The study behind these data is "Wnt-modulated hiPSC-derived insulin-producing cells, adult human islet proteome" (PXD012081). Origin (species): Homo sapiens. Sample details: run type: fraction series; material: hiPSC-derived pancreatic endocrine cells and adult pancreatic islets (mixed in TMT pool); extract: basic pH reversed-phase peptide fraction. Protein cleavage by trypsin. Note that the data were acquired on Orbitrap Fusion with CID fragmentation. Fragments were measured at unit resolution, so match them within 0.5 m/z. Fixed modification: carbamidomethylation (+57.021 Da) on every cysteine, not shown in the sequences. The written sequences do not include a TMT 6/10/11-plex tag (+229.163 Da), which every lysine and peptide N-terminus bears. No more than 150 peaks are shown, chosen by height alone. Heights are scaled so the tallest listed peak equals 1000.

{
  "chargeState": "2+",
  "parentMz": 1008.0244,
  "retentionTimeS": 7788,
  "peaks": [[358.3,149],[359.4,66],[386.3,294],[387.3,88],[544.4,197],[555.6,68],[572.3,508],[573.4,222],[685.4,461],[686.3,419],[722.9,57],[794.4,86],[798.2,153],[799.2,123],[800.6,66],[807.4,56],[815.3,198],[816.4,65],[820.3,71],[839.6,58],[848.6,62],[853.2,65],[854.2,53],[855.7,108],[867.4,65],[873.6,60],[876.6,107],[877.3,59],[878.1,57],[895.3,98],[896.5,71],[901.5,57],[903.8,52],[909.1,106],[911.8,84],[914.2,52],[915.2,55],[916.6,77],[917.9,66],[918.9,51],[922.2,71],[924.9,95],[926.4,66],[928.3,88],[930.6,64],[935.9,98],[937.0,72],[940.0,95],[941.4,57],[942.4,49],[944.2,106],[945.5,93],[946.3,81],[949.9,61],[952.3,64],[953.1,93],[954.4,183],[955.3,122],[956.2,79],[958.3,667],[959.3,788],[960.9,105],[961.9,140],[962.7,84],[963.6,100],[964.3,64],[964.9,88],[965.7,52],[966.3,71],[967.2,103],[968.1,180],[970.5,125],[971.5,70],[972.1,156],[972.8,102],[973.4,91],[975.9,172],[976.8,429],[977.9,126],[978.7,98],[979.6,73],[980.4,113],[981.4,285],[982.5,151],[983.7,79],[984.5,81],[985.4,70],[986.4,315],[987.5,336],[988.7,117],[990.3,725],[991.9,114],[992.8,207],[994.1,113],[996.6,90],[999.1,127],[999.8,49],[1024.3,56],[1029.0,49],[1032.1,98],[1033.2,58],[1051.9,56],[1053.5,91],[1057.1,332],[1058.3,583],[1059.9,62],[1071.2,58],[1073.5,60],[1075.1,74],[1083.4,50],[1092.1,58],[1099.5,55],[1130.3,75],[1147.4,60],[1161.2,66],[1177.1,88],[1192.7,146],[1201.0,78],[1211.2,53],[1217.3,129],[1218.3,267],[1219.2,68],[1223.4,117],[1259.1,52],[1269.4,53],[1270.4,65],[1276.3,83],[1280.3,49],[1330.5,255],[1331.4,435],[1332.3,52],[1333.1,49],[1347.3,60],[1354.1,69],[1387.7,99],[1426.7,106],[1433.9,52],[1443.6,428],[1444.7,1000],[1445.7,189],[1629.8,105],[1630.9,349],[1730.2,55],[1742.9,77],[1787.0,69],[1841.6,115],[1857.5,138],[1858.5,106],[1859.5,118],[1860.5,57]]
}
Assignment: GVWPEGSDGTDINALVR (very strong, 99%)
Calculated mass: 2014.0323 Da
Intensity explained: 15%
Backbone bonds with an ion: 6 of 16
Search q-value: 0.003
Observed mass: 2014.034 Da
Cleavage: one end was not made by the enzyme
Marked peaks: a2 = 358.3, b2 = 386.3, a3 = 544.4, y5 or b3 = 572.3, y6 = 685.4, b5 = 798.2, y15++ = 815.3, y8 = 901.5, y9-NH3 = 941.4, b7 = 942.4, precursor-H2O++ = 999.1, y10 = 1073.5, b11 = 1330.5, y14 = 1443.6, y15 = 1629.8